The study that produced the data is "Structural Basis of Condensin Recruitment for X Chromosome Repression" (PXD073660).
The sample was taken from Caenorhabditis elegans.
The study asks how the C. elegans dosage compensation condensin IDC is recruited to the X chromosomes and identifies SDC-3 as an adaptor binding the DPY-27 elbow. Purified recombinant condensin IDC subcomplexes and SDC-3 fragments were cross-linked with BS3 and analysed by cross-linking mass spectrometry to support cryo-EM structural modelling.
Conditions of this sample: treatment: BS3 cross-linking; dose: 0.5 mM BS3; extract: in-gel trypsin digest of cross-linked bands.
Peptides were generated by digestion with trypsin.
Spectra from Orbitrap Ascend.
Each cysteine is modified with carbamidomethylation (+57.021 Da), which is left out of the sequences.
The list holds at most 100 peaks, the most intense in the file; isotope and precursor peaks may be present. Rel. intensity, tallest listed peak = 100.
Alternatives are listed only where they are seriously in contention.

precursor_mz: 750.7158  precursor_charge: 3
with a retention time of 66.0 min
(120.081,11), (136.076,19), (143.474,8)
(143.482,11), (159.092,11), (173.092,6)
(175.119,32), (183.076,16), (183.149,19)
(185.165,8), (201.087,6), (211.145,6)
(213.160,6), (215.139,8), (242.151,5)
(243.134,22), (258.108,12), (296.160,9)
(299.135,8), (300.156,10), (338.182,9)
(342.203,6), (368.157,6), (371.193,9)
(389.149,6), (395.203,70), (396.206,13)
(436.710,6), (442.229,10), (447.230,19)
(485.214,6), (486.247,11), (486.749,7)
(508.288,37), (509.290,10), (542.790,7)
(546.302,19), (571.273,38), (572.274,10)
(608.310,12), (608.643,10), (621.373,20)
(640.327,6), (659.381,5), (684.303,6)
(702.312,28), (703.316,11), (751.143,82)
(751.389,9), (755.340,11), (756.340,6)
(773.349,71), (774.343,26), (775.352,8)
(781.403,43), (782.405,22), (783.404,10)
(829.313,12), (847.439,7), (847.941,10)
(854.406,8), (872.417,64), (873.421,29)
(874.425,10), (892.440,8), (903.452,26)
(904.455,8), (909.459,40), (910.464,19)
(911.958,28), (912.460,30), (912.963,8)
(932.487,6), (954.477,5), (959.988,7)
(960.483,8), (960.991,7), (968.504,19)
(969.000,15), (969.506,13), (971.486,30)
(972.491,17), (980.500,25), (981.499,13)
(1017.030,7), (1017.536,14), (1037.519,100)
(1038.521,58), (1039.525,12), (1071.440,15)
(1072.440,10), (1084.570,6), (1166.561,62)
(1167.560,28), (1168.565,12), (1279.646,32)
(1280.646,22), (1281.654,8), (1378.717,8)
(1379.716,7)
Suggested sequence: (+42.01)-ASIQEMAVVLEGAQCIIGYR, toss-up
Measured neutral mass: 2249.126 Da
Fragment matches: 175.119 = y1; 338.182 = y2; 395.203 = y3; 508.288 = y4; 621.373 = y5; 781.403 = y6; 909.459 = y7; 980.500 = y8; 1037.519 = y9; 1166.561 = y10; 1279.646 = y11; 640.327 = y11^2+; 1378.717 = y12; 201.087 = b2; 442.229 = b4; 571.273 = b5; 702.312 = b6; 773.349 = b7; 872.417 = b8; 971.486 = b9; 1084.570 = b10; 892.440 = y7-17; 183.076 = b2-18; 296.160 = b3-18; 684.303 = b6-18; 755.340 = b7-18; 854.406 = b8-18; 173.092 = a2; 185.165 = internal-VL-28; 213.160 = internal-VL; 215.139 = internal-LE-28; 242.151 = internal-IQ; 243.134 = internal-LE; 258.108 = internal-QE; 300.156 = internal-LEG; 342.203 = internal-VLE; 371.193 = internal-IQE; 389.149 = internal-QEM; 136.076 = Y immonium; 396.206 = y3 isotope; 509.290 = y4 isotope; 572.274 = b5 isotope; 703.316 = b6 isotope; 756.340 = b7-18 isotope; 782.405 = y6 isotope; 783.404 = y6 2nd isotope; 873.421 = b8 isotope; 874.425 = b8 2nd isotope; 910.464 = y7 isotope; 972.491 = b9 isotope; 981.499 = y8 isotope; 1038.521 = y9 isotope; 1039.525 = y9 2nd isotope; 1167.560 = y10 isotope; 1168.565 = y10 2nd isotope; 1280.646 = y11 isotope; 1281.654 = y11 2nd isotope; 1379.716 = y12 isotope